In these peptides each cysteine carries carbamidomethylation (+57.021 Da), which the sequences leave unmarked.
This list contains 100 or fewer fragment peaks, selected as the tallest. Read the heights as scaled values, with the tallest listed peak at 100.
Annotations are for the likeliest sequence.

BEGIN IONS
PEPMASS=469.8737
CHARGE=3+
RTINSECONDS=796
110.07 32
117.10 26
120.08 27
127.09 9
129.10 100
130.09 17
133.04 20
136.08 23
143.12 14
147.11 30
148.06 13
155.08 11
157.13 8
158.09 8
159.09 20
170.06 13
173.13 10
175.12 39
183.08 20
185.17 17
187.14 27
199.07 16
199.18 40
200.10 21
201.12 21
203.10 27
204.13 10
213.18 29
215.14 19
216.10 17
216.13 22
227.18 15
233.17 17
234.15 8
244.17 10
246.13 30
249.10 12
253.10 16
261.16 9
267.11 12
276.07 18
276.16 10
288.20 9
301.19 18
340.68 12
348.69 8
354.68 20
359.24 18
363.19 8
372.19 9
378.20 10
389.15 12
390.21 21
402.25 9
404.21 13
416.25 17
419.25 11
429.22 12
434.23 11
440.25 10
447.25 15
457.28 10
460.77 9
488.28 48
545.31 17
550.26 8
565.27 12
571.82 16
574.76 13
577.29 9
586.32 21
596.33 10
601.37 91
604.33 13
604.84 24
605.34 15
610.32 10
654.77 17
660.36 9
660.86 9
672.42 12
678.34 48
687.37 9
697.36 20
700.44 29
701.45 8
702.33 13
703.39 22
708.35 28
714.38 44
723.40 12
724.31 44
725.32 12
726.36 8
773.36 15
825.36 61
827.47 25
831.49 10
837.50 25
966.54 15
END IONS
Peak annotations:
110.07,immonium H
133.04,immonium C(cam)
148.06,y1
276.16,y2
363.19,y3
434.23,y4
565.27,y5
574.76,y10^2
654.77,y11^2
702.33,y6
773.36,y7
ID: VCDLM(ox)AHMASKE
Confidence in the match: 90%
Lower-ranked matches: none found
PTMs: oxidation on M5 | Elemental formula: C56H94N16O20S3 | Calculated mass: 1406.5992 Da | Mass error: +0.0 ppm | From protein: Glyceraldehyde-3-phosphate dehydrogenase (gapdh, Q5XJ10) | Taxon: Danio rerio
Looks chimeric with: AQNKEHVIEALR, 3+, precursor 469.93. Ions: y1 175.12, b2 200.10, y2 288.20, y3 359.24, y4 488.28, y5 601.37, y6 700.44, b6 708.35, y7 837.50, y8 966.54

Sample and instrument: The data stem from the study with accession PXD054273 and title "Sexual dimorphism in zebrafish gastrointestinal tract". Sample source (organism): Danio rerio. Label-free proteomics of the zebrafish gastrointestinal tract to identify proteins underlying sexual dimorphism in digestion, absorption and drug metabolism. Recorded for this sample: material: gastrointestinal tract. Cleaved with trypsin. Run on Q Exactive HF, fragmented with HCD.